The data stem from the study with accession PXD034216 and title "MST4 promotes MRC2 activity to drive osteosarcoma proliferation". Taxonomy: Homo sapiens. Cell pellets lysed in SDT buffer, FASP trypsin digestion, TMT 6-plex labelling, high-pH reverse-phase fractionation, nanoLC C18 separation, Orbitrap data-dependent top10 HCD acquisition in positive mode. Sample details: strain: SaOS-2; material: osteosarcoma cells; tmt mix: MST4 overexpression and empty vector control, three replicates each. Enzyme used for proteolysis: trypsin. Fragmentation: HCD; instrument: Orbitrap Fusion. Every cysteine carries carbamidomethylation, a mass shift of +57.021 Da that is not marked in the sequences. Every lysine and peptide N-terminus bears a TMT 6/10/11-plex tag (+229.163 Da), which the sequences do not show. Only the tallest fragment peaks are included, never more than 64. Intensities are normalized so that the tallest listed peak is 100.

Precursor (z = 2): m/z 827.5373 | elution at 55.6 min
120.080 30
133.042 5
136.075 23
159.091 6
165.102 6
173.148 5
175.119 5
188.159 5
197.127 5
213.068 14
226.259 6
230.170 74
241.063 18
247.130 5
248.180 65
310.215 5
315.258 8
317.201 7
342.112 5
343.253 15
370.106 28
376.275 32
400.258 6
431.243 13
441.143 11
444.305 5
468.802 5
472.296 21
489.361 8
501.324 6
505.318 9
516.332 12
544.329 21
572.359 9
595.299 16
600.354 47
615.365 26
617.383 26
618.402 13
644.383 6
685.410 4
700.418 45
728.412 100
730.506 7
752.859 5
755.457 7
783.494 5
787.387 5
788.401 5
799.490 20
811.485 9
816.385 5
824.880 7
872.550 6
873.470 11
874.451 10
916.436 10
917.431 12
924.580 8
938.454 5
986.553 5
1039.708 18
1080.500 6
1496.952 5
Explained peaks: 230.170 intact tag, 376.275 y1, 615.365 b4, 544.329 b3, 1039.708 y7, 431.243 b2, 516.332 a3, 811.485 b6, 489.361 y2, 924.580 b7, 730.506 y4, 317.201 b1, 783.494 a6
Candidate: SNLAPVILQLK [99%]
Theoretical neutral mass: 1653.0595 Da; Explained intensity: 25%; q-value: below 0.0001; Stretches of unproven order: P5-V6, L8-Q9